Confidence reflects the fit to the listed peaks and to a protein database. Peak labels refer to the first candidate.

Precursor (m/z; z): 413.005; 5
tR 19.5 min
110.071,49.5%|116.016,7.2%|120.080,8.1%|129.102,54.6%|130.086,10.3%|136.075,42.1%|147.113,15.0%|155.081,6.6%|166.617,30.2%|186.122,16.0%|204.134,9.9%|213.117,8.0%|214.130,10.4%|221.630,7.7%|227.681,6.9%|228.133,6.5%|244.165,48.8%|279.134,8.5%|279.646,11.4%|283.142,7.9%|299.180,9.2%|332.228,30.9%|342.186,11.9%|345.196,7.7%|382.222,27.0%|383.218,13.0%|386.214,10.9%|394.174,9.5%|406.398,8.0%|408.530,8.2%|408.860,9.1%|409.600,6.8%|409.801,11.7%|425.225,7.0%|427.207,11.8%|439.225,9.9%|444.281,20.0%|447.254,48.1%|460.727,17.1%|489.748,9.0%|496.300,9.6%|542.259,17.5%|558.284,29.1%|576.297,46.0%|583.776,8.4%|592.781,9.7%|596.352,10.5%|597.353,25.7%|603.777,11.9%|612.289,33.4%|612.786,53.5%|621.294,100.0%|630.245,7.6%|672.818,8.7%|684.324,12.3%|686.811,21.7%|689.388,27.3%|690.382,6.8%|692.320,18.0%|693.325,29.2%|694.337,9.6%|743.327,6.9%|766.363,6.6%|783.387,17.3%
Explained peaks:
- 110.07: Imm-H
- 129.10: y(1)-18
- 130.09: y(1)-17
- 136.08: Imm-Y
- 147.11: y(1)
- 166.62: y(3)^2+
- 186.12: GK internal
- 213.12: b(4)^2+
- 214.13: b(2)
- 279.65: y(5)-18^2+
- 332.23: y(3)
- 342.19: b(3)
- 345.20: y(6)^2+
- 409.60: precursor-17^5+
- 409.80: precursor-17^5+ 13C
- 425.23: b(4)
- 439.23: y(8)^2+
- 447.25: y(4)
- 460.73: b(8)^2+
- 489.75: y(9)^2+
- 542.26: b(9)^2+
- 558.28: y(5)-18
- 576.30: y(5)
- 583.78: b(10)-18^2+
- 592.78: b(10)^2+
- 612.29: b(11)-18^2+
- 612.79: b(11)-17^2+
- 621.29: b(11)^2+
- 684.32: b(6)
- 686.81: b(12)^2+
- 689.39: y(6)
- 766.36: b(7)-17
- 783.39: b(7)
Best match: RGQT[-18.0106]C[+57.0215]VVHYTGMLEDGKK
How sure: 90%
Calculated mass: 2059.9932 Da
Share of listed intensity explained: 67%
Cleavages seen: 14 of 17
Source protein: Peptidyl-prolyl cis-trans isomerase FKBP1A (FKBP1A, P62942)
Position in protein: 19-36
Protein's organism: Homo sapiens
Measured neutral mass: 2059.989 Da
Residues the ladder does not order: R1-G2, C5-V6, G16-K17

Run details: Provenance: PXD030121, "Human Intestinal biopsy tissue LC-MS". The sample was taken from Homo sapiens. Sample details: material: colon biopsy tissue; clinical group: severe ulcerative colitis; treatment: none (no infliximab history). Cleaved with trypsin. Setup: Orbitrap Exploris 480, HCD.